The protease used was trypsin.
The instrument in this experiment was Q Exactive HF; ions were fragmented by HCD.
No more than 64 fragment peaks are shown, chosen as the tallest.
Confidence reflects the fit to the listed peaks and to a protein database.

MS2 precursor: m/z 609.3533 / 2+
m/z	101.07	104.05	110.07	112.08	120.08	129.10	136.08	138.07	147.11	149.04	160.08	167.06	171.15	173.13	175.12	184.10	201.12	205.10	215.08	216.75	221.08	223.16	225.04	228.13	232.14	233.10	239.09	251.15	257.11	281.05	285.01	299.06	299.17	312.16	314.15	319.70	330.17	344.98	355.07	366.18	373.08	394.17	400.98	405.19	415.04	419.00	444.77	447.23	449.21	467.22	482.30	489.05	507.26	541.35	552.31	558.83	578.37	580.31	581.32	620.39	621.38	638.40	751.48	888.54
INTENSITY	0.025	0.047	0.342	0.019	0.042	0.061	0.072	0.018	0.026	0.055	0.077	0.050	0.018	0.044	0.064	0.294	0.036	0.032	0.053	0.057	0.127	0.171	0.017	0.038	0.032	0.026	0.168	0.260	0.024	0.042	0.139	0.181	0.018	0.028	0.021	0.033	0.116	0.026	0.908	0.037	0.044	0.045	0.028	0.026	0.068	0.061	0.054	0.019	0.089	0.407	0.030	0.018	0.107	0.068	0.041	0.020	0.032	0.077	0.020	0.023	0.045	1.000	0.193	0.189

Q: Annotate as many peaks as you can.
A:
immonium H: 110.07
y1+: 175.12
internal-HL-CO: 223.16
y2+: 232.14
internal-HL: 251.15
b2-H2O+: 312.16
y6++: 319.70
b2+: 330.17
internal-K[+100.0160]H: 366.18
y8++: 444.77
b3-H2O+: 449.21
b3+: 467.22
y5+: 541.35
a4+: 552.31
y9++: 558.83
b4+: 580.31
y6-NH3+: 621.38
y6+: 638.40
y7+: 751.48
y8+: 888.54

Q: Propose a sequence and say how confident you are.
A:
- TK[+100.0160]HLPPLVGR | very likely

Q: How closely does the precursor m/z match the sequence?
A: The mass error is -0.6 ppm, as the calculated m/z is 609.3537.

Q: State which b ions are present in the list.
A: b2, b3 and b4.

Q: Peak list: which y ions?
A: y1, y2, y5, y6, y7, y8 and y9.

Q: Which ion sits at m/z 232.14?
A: The signal at m/z 232.14 is annotated y2+: the last 2 residues (GR), charge 1+.